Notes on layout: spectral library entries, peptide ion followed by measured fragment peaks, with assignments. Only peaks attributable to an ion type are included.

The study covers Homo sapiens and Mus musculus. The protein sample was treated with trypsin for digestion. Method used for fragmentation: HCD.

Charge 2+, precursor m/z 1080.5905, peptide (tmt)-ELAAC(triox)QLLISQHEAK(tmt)
```text
    230.170;62 (cleaved tag)
    267.108;5 (internal HE)
    331.217;21 (a1)
    353.158;5 (internal SQH)
    359.212;82 (b1)
    376.275;45 (y1)
    444.301;17 (a2)
    447.312;37 (y2)
    472.296;90 (b2)
    482.199;6 (internal SQHE)
    515.339;9 (a3)
    543.333;82 (b3)
    576.354;26 (y3)
    586.373;8 (a4)
    614.370;100 (b4)
    713.412;32 (y4)
    765.366;5 (b5)
    823.465;4 (y5-H2O)
    824.447;9 (y5-NH3)
    841.470;11 (y5)
    893.425;15 (b6)
    910.496;4 (y6-H2O)
    911.500;4 (y6-H2O M+1)
    928.501;56 (y6)
    1006.505;6 (b7)
    1041.585;29 (y7)
    1042.587;34 (y7 M+1)
    1154.668;20 (y8)
    1155.671;21 (y8 M+1)
    1267.746;13 (y9)
    1268.754;20 (y9 M+1)
    1378.796;9 (y10-NH3)
    1395.803;7 (y10)
```
How sure: probable

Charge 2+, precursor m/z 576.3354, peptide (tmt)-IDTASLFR
```text
    112.086;7 (immonium R-NH3)
    120.079;34 (immonium F)
    158.091;24 (y1-NH3)
    175.117;100 (y1)
    230.168;94 (cleaved tag)
    305.158;40 (y2-NH3)
    315.257;26 (a1)
    322.185;7 (y2)
    343.251;21 (b1)
    418.242;9 (y3-NH3)
    458.277;59 (b2)
    559.321;15 (b3)
    567.325;15 (p-H2O^2)
    593.336;11 (y5)
    602.365;7 (a4)
    630.359;28 (b4)
    694.381;79 (y6)
    699.381;35 (b5-H2O)
    717.391;75 (b5)
    809.407;35 (y7)
    812.463;21 (b6-H2O)
    830.473;30 (b6)
    977.531;22 (b7)
```
How sure: secure

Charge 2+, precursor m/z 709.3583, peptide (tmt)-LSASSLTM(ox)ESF
```text
    120.081;16 (immonium F)
    166.086;31 (y1)
    230.170;72 (cleaved tag)
    231.082;8 (internal TM(ox)-H2O)
    249.090;29 (internal TM(ox))
    253.118;20 (y2)
    259.075;12 (internal M(ox)E-H2O)
    277.086;30 (internal M(ox)E)
    315.261;13 (a1)
    343.254;22 (b1)
    378.135;11 (internal TM(ox)E)
    430.288;17 (b2)
    473.326;7 (a3)
    501.326;21 (b3)
    588.357;37 (b4)
    647.394;11 (a5)
    657.378;34 (b5-H2O)
    675.390;100 (b5)
    760.478;21 (a6)
    770.464;18 (b6-H2O)
    788.474;58 (b6)
    861.526;8 (a7)
    871.510;42 (b7-H2O)
    889.523;43 (b7)
    972.560;7 (b8-CH4SO)
```
How sure: secure

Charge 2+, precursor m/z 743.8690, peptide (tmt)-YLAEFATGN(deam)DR
```text
    112.087;3 (immonium R-NH3)
    120.081;4 (immonium F)
    158.092;6 (y1-NH3)
    175.119;47 (y1)
    230.114;2 (internal ATG)
    230.170;50 (cleaved tag)
    273.119;9 (y2-NH3)
    288.083;2 (internal GN(deam)D)
    290.146;100 (y2)
    348.154;2 (internal AEF)
    365.239;17 (a1)
    387.162;3 (y3-H2O)
    388.147;3 (y3-NH3)
    389.133;2 (internal TGN(deam)D)
    393.234;37 (b1)
    405.172;4 (y3)
    445.168;4 (y4-NH3)
    462.195;3 (y4)
    478.323;6 (a2)
    506.318;21 (b2)
    546.214;3 (y5-NH3)
    549.360;2 (a3)
    563.243;3 (y5)
    577.355;16 (b3)
    617.254;2 (y6-NH3)
    634.281;4 (y6)
    678.402;6 (a4)
    706.397;34 (b4)
    734.869;4 (p-H2O^2)
    735.366;4 (p-H2O^2 M+1)
    781.346;11 (y7)
    825.470;4 (a5)
    853.464;18 (b5)
    910.388;4 (y8)
    924.501;13 (b6)
    981.428;11 (y9)
    1025.545;4 (b7)
    1094.504;15 (y10)
    1197.596;16 (b9)
```
How sure: secure